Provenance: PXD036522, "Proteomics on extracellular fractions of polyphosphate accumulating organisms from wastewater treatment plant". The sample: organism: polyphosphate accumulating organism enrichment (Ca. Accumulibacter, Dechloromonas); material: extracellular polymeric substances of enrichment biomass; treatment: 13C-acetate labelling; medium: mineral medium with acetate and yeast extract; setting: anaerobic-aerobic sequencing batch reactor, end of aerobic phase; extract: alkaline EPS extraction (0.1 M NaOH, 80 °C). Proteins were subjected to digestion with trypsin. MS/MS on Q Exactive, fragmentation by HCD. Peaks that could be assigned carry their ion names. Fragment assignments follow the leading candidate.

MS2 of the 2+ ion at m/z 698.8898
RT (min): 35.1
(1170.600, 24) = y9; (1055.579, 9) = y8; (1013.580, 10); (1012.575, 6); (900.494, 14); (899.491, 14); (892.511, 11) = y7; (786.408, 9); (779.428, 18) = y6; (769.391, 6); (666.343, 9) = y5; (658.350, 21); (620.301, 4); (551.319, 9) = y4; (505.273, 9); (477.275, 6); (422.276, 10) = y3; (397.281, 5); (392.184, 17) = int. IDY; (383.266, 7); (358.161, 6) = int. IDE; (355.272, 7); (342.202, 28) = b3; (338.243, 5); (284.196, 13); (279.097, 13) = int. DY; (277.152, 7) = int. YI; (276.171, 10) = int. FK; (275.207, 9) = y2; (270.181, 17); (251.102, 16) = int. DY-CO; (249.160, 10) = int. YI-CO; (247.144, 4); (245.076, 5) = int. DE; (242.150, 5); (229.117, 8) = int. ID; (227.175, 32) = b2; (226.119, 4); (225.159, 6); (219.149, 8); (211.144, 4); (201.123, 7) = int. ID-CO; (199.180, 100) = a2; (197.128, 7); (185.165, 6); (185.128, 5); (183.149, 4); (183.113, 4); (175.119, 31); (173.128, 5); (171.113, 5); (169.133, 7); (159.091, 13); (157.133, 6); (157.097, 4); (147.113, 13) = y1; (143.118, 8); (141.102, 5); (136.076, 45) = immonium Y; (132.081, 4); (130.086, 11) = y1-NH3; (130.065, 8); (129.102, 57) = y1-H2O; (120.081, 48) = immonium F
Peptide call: LIDYIIDEFKK (confident)
Monoisotopic mass: 1395.7650 Da; Cleavages seen: 9 of 10; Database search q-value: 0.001; Measured neutral mass: 1395.765 Da; Residues whose order the peaks leave open: none